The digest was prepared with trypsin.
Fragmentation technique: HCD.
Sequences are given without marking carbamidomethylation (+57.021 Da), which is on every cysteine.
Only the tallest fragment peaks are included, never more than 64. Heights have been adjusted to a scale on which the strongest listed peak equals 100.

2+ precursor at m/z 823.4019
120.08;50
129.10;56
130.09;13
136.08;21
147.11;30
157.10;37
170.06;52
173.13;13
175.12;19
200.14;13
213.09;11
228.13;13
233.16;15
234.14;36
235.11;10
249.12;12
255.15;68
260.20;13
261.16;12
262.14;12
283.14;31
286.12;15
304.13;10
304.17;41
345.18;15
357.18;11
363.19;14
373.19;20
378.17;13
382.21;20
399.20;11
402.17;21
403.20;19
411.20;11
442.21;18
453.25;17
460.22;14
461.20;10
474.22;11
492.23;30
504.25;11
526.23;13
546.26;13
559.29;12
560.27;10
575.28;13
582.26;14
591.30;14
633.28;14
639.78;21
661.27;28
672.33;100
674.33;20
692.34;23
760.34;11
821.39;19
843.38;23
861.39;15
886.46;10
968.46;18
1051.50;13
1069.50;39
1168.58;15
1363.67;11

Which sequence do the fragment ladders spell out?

A neutral mass of 1644.789 Da follows from the precursor at m/z 823.4019 with charge 2+.

Here is the y series, read from the C-terminus and starting from water plus a proton (19.018):
y1 147.11: +128.09 = K
y2 234.14: +87.03 = S
y3 363.19: +129.05 = E
y4 492.23: +129.04 = E
y5 591.30: +99.07 = V
y6 692.34: +101.04 = T
y7 821.39: +129.05 = E
y8 968.46: +147.07 = F
y9 1069.50: +101.04 = T
y10 1168.58: +99.08 = V
Subtract the last y ion from the whole peptide (MH+): 477.22 = unidentified residues

From the N-terminus, the b series, with one proton (1.007) as its origin:
b? 157.10: +156.09 = a gap, perhaps R, or G + V
b? 304.17: +147.07 = F

Between the cleavages of b 304.17 and y 1168.58, by the precursor mass: 174.05 = perhaps S + S

So far the sequence reads {156.09}F{174.05}VTFETVEESK, with masses in place of the unread parts.

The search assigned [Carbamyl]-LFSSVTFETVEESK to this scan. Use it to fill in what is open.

[Carbamyl]-L accounts for the 156.09 gap (calc. 156.090).
SS accounts for the 174.05 gap (calc. 174.064).
Calculated mass 1644.788 Da; observed 1644.789 Da.

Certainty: very high
Assignments: 120.08 [immonium F]; 129.10 [a1]; 130.09 [y1-NH3]; 147.11 [y1]; 157.10 [b1]; 234.14 [y2]; 235.11 [internal FS]; 249.12 [internal TF]; 304.17 [b2]; 345.18 [y3-H2O]; 363.19 [y3]; 373.19 [b3-H2O]; 378.17 [internal TFE]; 411.20 [y7²⁺]; 460.22 [b4-H2O]; 474.22 [y4-H2O]; 492.23 [y4]; 559.29 [b5-H2O]; 591.30 [y5]; 674.33 [y6-H2O]; 692.34 [y6]; 821.39 [y7]; 968.46 [y8]; 1051.50 [y9-H2O]; 1069.50 [y9]; 1168.58 [y10]